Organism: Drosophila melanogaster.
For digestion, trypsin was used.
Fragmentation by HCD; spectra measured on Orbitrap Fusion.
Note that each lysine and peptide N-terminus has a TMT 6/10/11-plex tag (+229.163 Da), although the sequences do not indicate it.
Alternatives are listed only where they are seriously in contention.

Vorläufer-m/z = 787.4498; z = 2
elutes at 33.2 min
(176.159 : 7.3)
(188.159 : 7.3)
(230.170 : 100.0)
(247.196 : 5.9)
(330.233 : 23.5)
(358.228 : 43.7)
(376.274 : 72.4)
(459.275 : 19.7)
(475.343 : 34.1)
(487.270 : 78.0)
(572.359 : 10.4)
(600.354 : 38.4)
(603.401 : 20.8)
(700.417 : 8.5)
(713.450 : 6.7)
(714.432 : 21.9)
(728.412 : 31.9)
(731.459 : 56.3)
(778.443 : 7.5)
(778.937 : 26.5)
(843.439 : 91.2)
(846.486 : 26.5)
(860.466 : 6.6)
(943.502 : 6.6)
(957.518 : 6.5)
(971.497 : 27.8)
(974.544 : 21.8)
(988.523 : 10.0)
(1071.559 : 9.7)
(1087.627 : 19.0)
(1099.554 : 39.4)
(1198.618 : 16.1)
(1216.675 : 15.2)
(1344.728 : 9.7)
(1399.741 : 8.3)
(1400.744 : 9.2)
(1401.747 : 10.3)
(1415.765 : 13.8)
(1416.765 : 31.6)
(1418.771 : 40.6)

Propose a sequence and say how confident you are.
QELQDQQVK (confident, 99%)

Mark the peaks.
230.170 tag ion | 330.233 a1 | 358.228 b1 | 376.274 y1 | 459.275 a2 | 475.343 y2 | 487.270 b2 | 572.359 a3 | 600.354 b3 | 603.401 y3 | 700.417 a4 | 713.450 y4-H2O | 714.432 y4-NH3 | 728.412 b4 | 731.459 y4 | 778.443 p-H2O(2+) | 778.937 p-NH3(2+) | 843.439 b5 | 846.486 y5 | 943.502 a6 | 957.518 y6-NH3 | 971.497 b6 | 974.544 y6 | 1071.559 a7 | 1087.627 y7 | 1099.554 b7 | 1198.618 b8 | 1216.675 y8

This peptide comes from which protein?
FMRFamide-related peptides (FMRFa, P10552), residues 318 to 326.

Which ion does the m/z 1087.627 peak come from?
What appears at m/z 1087.627 is y7, namely the last 7 residues (LQDQQVK), charge 1+.